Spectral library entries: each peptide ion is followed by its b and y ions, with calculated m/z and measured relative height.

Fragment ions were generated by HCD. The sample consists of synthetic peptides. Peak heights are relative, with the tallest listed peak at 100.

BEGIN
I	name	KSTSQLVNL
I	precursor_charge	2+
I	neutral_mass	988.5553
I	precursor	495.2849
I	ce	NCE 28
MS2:
1) 132.1019 = 39 (y1)
2) 216.1343 = 1 (b2)
3) 246.1448 = 82 (y2)
4) 266.6399 = 4 (b5++)
5) 317.1819 = 4 (b3)
6) 323.1819 = 12 (b6++)
7) 345.2133 = 7 (y3)
8) 372.7162 = 8 (b7++)
9) 429.7376 = 3 (b8++)
10) 532.2725 = 39 (b5)
11) 645.3566 = 100 (b6)
12) 744.4250 = 98 (b7)
13) 858.4680 = 38 (b8)
END

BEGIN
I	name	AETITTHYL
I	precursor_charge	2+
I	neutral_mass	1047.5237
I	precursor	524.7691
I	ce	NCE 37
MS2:
1) 132.1019 = 4 (y1)
2) 201.0870 = 100 (b2)
3) 295.1652 = 19 (y2)
4) 302.1347 = 29 (b3)
5) 415.2187 = 1 (b4)
6) 432.2242 = 71 (y3)
7) 516.2664 = 1 (b5)
8) 533.2719 = 21 (y4)
9) 617.3141 = 4 (b6)
10) 634.3195 = 46 (y5)
11) 747.4036 = 9 (y6)
12) 848.4512 = 11 (y7)
END

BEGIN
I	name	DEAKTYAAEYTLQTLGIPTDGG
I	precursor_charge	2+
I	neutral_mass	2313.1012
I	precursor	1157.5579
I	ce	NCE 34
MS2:
1) 248.0877 = 13 (y3)
2) 349.1354 = 18 (y4)
3) 444.2089 = 2 (b4)
4) 446.1881 = 100 (y5)
5) 545.2566 = 3 (b5)
6) 559.2722 = 3 (y6)
7) 779.3570 = 3 (b7)
8) 793.3727 = 2 (b14++)
9) 850.3941 = 2 (b8)
10) 878.4254 = 2 (b16++)
11) 979.4367 = 4 (b9)
12) 1142.5000 = 2 (b10)
13) 1243.5477 = 2 (b11)
END

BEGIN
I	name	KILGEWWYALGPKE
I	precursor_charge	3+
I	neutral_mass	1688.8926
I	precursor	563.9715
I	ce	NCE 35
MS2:
1) 148.0604 = 9 (y1)
2) 187.1077 = 2 (y3++)
3) 242.1863 = 4 (b2)
4) 272.1605 = 5 (y5++)
5) 276.1554 = 16 (y2)
6) 307.6790 = 1 (y6++)
7) 355.2704 = 9 (b3)
8) 373.2082 = 42 (y3)
9) 389.2107 = 2 (y7++)
10) 412.2918 = 2 (b4)
11) 430.2296 = 100 (y4)
12) 457.2502 = 4 (b7++)
13) 482.2504 = 1 (y8++)
14) 538.7818 = 1 (b8++)
15) 541.3344 = 23 (b5)
16) 543.3137 = 67 (y5)
17) 614.3508 = 83 (y6)
18) 727.4138 = 39 (b6)
19) 777.4141 = 66 (y7)
20) 913.4930 = 39 (b7)
21) 963.4935 = 10 (y8)
22) 1076.5564 = 8 (b8)
23) 1147.5935 = 7 (b9)
24) 1149.5728 = 2 (y9)
END

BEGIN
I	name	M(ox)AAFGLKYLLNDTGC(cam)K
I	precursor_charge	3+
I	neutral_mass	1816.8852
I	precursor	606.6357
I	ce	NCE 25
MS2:
1) 147.1128 = 10 (y1)
2) 219.0798 = 68 (b2)
3) 290.1169 = 40 (b3)
4) 307.1435 = 3 (y2)
5) 347.6449 = 3 (y6++)
6) 364.1649 = 5 (y3)
7) 404.1869 = 6 (y7++)
8) 437.1853 = 5 (b4)
9) 449.7282 = 9 (b8++)
10) 465.2126 = 20 (y4)
11) 494.2068 = 3 (b5)
12) 506.2702 = 4 (b9++)
13) 542.2606 = 6 (y9++)
14) 562.8123 = 4 (b10++)
15) 580.2396 = 10 (y5)
16) 619.8337 = 3 (b11++)
17) 662.8501 = 8 (y11++)
18) 691.3608 = 52 (y12++)
19) 694.2825 = 43 (y6)
20) 735.3858 = 6 (b7)
21) 756.3818 = 4 (b14++)
22) 764.8951 = 100 (y13++)
23) 800.4136 = 92 (y14++)
24) 807.3665 = 29 (y7)
25) 835.9322 = 26 (y15++)
26) 898.4492 = 9 (b8)
27) 920.4506 = 11 (y8)
28) 1011.5332 = 8 (b9)
29) 1083.5139 = 12 (y9)
END

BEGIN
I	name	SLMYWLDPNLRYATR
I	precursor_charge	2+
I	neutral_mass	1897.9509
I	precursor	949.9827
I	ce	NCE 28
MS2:
1) 175.1190 = 7 (y1)
2) 201.1234 = 1 (b2)
3) 332.1638 = 4 (b3)
4) 495.2272 = 4 (b4)
5) 495.7776 = 100 (y8++)
6) 510.2671 = 1 (y4)
7) 553.2911 = 1 (y9++)
8) 681.3065 = 4 (b5)
9) 702.8727 = 1 (y11++)
10) 784.4044 = 1 (y12++)
11) 794.3906 = 1 (b6)
12) 906.4667 = 2 (y14++)
13) 909.4175 = 10 (b7)
14) 990.5479 = 30 (y8)
15) 1105.5748 = 1 (y9)
16) 1389.6984 = 1 (b11)
END

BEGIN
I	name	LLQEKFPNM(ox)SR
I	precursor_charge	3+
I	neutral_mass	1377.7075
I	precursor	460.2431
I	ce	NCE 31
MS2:
1) 175.1190 = 8 (y1)
2) 227.1754 = 16 (b2)
3) 262.1510 = 4 (y2)
4) 310.6447 = 9 (y5++)
5) 355.2340 = 1 (b3)
6) 384.1789 = 5 (y6++)
7) 409.1864 = 4 (y3)
8) 448.2263 = 16 (y7++)
9) 512.7477 = 14 (y8++)
10) 523.2293 = 8 (y4)
11) 576.7770 = 19 (y9++)
12) 620.2820 = 100 (y5)
13) 633.3190 = 26 (y10++)
14) 767.3505 = 39 (y6)
15) 895.4454 = 15 (y7)
16) 1024.4880 = 6 (y8)
END

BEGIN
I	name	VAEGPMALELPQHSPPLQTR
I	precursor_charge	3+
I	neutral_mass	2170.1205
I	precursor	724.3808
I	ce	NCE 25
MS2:
1) 171.1128 = 88 (b2)
2) 175.1190 = 11 (y1)
3) 300.1554 = 23 (b3)
4) 356.2110 = 5 (y6++)
5) 357.1768 = 24 (b4)
6) 468.2565 = 6 (y8++)
7) 580.8122 = 55 (y10++)
8) 585.2701 = 4 (b6)
9) 637.3542 = 36 (y11++)
10) 656.3073 = 8 (b7)
11) 687.3477 = 9 (b13++)
12) 701.8755 = 41 (y12++)
13) 711.4148 = 38 (y6)
14) 758.4175 = 79 (y13++)
15) 769.3913 = 5 (b8)
16) 793.9361 = 59 (y14++)
17) 798.4468 = 16 (y7)
18) 859.4564 = 15 (y15++)
19) 907.9827 = 74 (y16++)
20) 935.5057 = 9 (y8)
21) 936.4935 = 100 (y17++)
22) 1001.0148 = 66 (y18++)
23) 1011.5179 = 6 (b10)
24) 1036.5333 = 19 (y19++)
25) 1160.6171 = 17 (y10)
END

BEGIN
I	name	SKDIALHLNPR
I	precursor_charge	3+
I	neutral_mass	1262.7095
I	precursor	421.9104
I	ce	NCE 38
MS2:
1) 166.0842 = 1 (b3++)
2) 175.1190 = 21 (y1)
3) 216.1343 = 10 (b2)
4) 258.1448 = 1 (b5++)
5) 272.1717 = 37 (y2)
6) 318.6824 = 78 (y5++)
7) 331.1612 = 9 (b3)
8) 375.2245 = 13 (y6++)
9) 383.2163 = 1 (b7++)
10) 386.2146 = 38 (y3)
11) 410.7430 = 13 (y7++)
12) 444.2453 = 3 (b4)
13) 467.2851 = 4 (y8++)
14) 499.2987 = 100 (y4)
15) 515.2824 = 4 (b5)
16) 524.7985 = 6 (y9++)
17) 588.8460 = 1 (y10++)
18) 628.3665 = 2 (b6)
19) 636.3576 = 66 (y5)
20) 749.4417 = 23 (y6)
21) 765.4254 = 1 (b7)
22) 820.4788 = 29 (y7)
23) 933.5629 = 1 (y8)
24) 1048.5898 = 1 (y9)
END

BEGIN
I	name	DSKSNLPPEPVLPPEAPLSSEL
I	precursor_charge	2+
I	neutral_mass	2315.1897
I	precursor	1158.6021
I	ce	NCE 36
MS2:
1) 132.1019 = 1 (y1)
2) 203.0663 = 1 (b2)
3) 261.1445 = 4 (y2)
4) 331.1612 = 3 (b3)
5) 348.1765 = 2 (y3)
6) 418.1932 = 4 (b4)
7) 435.2086 = 7 (y4)
8) 532.2361 = 8 (b5)
9) 548.2926 = 2 (y5)
10) 645.3454 = 87 (y6)
11) 687.8668 = 1 (b13++)
12) 716.3825 = 12 (y7)
13) 742.3730 = 8 (b7)
14) 836.4330 = 2 (b16++)
15) 839.4258 = 1 (b8)
16) 845.4251 = 1 (y8)
17) 884.9594 = 2 (b17++)
18) 942.4778 = 9 (y9)
19) 968.4683 = 16 (b9)
20) 1028.5334 = 4 (b20++)
21) 1039.5306 = 100 (y10)
22) 1065.5211 = 1 (b10)
23) 1152.6146 = 4 (y11)
24) 1164.5895 = 8 (b11)
25) 1277.6736 = 22 (b12)
26) 1348.7358 = 3 (y13)
27) 1374.7263 = 1 (b13)
END